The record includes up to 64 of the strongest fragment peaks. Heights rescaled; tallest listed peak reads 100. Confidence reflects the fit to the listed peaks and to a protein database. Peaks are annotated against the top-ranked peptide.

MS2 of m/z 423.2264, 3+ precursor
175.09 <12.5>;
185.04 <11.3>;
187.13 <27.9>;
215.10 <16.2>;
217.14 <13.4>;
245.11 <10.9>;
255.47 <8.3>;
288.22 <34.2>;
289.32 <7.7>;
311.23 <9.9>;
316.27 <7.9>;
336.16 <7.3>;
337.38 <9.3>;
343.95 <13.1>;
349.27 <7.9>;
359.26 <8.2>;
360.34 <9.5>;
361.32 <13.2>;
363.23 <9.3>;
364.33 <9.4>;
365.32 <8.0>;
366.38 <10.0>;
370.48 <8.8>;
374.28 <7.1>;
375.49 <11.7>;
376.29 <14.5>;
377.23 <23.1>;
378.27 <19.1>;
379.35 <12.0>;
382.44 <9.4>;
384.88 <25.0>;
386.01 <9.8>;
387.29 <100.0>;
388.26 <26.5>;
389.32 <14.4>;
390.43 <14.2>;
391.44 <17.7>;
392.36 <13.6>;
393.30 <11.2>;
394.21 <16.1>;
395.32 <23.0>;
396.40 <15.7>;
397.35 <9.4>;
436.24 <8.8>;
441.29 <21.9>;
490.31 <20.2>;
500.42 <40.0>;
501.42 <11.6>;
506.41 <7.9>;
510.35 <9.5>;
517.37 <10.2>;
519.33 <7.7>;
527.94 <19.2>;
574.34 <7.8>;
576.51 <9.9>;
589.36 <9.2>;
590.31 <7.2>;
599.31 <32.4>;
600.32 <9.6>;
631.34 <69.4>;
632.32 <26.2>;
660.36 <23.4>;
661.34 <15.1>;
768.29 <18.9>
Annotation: 175.09 = y(1), 288.22 = y(2), 387.29 = y(3), 500.42 = y(4), 395.32 = b(3), 768.29 = b(6), 384.88 = b(6)(2+), 441.29 = b(7)(2+), 377.23 = b(3)-H2O, 388.26 = y(3) iso1, 501.42 = y(4) iso1
Candidate: KHEDEEIVIR (confident)
Theoretical neutral mass: 1266.6568 Da
Precursor mass error: +0.4 ppm
Matched intensity: 32%
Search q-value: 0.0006
Order taken from the database: K1-E3, D4-E6

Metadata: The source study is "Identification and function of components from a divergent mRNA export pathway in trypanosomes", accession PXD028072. Material from Trypanosoma cruzi Dm28c was analysed. The sample: strain: Dm28c; genotype: wild type. Peptides were generated by digestion with trypsin. Acquisition instrument: LTQ Orbitrap XL ETD. Fragment tolerance: 0.5 m/z.